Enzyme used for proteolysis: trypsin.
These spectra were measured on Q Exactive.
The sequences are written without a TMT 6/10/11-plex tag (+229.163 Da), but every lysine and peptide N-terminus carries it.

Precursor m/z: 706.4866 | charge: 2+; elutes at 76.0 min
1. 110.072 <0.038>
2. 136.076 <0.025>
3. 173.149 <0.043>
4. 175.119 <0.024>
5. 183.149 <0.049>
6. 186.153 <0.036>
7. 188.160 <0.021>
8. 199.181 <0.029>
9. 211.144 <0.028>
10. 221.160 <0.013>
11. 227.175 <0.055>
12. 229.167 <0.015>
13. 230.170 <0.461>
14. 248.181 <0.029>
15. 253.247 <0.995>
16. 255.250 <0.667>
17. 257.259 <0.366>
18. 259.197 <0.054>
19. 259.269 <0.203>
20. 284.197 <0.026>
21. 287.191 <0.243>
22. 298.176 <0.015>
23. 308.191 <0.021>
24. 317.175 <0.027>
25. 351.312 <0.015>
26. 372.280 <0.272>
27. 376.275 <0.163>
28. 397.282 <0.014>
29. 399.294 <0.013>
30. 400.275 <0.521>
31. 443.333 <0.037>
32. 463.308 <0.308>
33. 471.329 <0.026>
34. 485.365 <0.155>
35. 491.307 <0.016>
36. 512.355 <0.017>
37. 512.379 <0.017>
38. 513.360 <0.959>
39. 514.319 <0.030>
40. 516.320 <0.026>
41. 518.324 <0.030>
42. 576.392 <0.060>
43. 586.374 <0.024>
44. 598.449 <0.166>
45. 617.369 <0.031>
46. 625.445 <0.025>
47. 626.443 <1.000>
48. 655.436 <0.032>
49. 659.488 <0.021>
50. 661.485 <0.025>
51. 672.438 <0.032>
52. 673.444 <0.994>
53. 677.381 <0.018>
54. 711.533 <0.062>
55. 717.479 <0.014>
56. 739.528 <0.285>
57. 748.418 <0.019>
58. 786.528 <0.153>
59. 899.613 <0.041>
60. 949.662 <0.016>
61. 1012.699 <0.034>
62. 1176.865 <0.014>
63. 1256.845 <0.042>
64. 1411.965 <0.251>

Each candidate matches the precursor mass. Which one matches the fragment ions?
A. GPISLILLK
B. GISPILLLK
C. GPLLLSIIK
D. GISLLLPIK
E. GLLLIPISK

The answer is E, GLLLIPISK. Matched fragment ions of the b and y series: 2 for A, 4 for B, 2 for C, 4 for D and 13 for E.

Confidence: 99%
Peak assignments:
183.149  int(IP-CO)
199.181  int(LL-CO)
211.144  int(IP)
227.175  int(LL)
230.170  tag ion
259.197  a1
287.191  b1
298.176  int(PIS)
372.280  a2
376.275  y1
400.275  b2
463.308  y2
485.365  a3
513.360  b3
576.392  y3
598.449  a4
626.443  b4
655.436  y4-H2O
673.444  y4
711.533  a5
739.528  b5
786.528  y5
899.613  y6
949.662  b7
1012.699  y7
1411.965  precursor